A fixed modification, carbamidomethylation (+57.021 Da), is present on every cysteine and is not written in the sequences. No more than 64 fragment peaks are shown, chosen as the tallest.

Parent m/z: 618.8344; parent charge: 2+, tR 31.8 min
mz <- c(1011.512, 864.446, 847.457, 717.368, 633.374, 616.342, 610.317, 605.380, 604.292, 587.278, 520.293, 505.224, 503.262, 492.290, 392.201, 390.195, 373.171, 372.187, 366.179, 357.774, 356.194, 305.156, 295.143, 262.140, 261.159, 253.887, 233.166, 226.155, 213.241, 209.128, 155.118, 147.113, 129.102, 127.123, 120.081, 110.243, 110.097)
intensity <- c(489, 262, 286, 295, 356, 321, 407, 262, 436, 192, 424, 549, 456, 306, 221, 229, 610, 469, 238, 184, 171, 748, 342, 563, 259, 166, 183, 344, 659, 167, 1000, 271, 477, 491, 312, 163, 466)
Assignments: 147.113 -> y1 | 262.140 -> y2 | 390.195 -> y3 | 505.224 -> y4 | 604.292 -> y5 | 717.368 -> y6 | 864.446 -> y7 | 1011.512 -> y8 | 155.118 -> b1 | 226.155 -> b2 | 520.293 -> b4 | 633.374 -> b5 | 847.457 -> b7 | 129.102 -> y1-H2O | 372.187 -> y3-H2O | 373.171 -> y3-NH3 | 209.128 -> b2-NH3 | 356.194 -> b3-NH3 | 503.262 -> b4-NH3 | 616.342 -> b5-NH3 | 127.123 -> a1 | 605.380 -> a5 | 610.317 -> prec-NH3²⁺ | 233.166 -> int. FI-CO | 261.159 -> int. FI | 295.143 -> int. FF | 366.179 -> int. AFF | 120.081 -> F immonium
Match: (+26.02)-KAFFIVDQDK - 90%
Mods: an acetaldehyde adduct on the N-terminus; Calculated mass: 1235.6550 Da; Precursor mass error: -0.6 ppm; Matched intensity: 77%; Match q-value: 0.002; Measured neutral mass: 1235.654 Da; Stretches of unproven order: none

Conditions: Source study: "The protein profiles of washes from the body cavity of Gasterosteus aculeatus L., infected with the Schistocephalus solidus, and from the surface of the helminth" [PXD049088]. Species listed for the study: Gasterosteus aculeatus and Schistocephalus solidus. Conditions of this sample: setting: wild-caught, freshwater lake. The sample was digested using trypsin. Run on Q Exactive HF-X.